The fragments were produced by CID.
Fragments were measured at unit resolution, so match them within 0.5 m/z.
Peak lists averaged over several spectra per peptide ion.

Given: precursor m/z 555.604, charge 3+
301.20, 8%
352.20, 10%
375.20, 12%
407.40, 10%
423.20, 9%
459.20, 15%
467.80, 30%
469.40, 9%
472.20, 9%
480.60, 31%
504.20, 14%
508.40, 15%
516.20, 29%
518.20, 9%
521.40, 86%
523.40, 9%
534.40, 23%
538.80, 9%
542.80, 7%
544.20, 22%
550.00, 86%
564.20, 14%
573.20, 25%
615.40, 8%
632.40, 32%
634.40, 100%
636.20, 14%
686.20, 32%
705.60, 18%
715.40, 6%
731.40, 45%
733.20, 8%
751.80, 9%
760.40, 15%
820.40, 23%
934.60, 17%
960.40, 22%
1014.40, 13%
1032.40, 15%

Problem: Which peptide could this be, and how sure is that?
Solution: M[Oxidation]NLEQVNDAINLM[Oxidation]K (confidence 99%)

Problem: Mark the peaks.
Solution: {"375.20": "b3", "407.40": "y3", "423.20": "b7++", "467.80": "y8++", "480.60": "b8++", "504.20": "b4", "516.20": "b9++", "521.40": "y4", "550.00": "precursor-H2O+++", "615.40": "b5-NH3", "632.40": "b5", "634.40": "y5", "686.20": "b12++", "705.60": "y6", "731.40": "b6", "820.40": "y7", "934.60": "y8", "960.40": "b8"}

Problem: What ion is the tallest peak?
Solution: The peak at m/z 634.40 belongs to y5, i.e. the last 5 residues (INLMK), charge 1+.